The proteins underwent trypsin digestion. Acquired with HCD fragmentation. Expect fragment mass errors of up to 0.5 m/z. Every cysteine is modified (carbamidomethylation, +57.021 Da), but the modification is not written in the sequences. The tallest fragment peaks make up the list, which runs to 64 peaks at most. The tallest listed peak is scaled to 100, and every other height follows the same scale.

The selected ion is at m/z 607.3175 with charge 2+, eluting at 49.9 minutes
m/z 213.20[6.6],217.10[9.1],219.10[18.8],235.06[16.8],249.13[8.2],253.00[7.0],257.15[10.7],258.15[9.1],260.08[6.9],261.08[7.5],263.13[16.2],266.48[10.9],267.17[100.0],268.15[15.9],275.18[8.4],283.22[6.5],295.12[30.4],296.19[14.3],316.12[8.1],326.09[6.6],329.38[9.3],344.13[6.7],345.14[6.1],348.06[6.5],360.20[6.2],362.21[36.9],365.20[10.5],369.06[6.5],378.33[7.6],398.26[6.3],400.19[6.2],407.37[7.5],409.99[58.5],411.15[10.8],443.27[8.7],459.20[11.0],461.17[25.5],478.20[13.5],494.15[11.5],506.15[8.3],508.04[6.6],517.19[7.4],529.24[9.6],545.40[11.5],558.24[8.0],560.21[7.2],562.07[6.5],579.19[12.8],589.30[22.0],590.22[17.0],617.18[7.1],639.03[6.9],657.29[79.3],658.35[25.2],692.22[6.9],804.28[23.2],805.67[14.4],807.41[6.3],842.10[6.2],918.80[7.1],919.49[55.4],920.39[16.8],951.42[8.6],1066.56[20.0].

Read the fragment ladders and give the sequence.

The precursor's neutral mass is 1212.620 Da, given m/z 607.3175 and charge 2+.

The y series is read from the C-terminus and starts from water plus a proton (19.018):
y2 275.18: +256.16 = perhaps K/Q + K/Q
y3 362.21: +87.03 = S
y4 461.17: +98.96 = V
y5 560.21: +99.04 = V
y6 657.29: +97.08 = P
y7 804.28: +146.99 = F
y8 919.49: +115.21 = D
y9 1066.56: +147.07 = F
Remaining mass between the last y ion and MH+: 147.07 = F

From the N-terminus, the b series, with one proton (1.007) as its origin:
b2 295.12: +294.11 = maybe F + F, or F + M(+15.99), or M + Y, or M(+15.99) + M(+15.99); order not shown
b3 409.99: +114.87 = D

Reading, N- to C-terminus: FFDFPVVS<256.16> (unresolved stretches are given as masses).

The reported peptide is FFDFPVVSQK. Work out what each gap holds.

256.16: QK, 256.154 by calculation
Its calculated mass is 1212.618 Da, and the precursor gives 1212.620.

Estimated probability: 0.99
Interpreted peaks:
257.15 → y2-H2O
267.17 → a2
275.18 → y2
295.12 → b2
329.38 → y6++
344.13 → y3-H2O
362.21 → y3
409.99 → b3
411.15 → b3 isotope
443.27 → y4-H2O
461.17 → y4
529.24 → a4
560.21 → y5
657.29 → y6
658.35 → y6 isotope
804.28 → y7
919.49 → y8
920.39 → y8 isotope
1066.56 → y9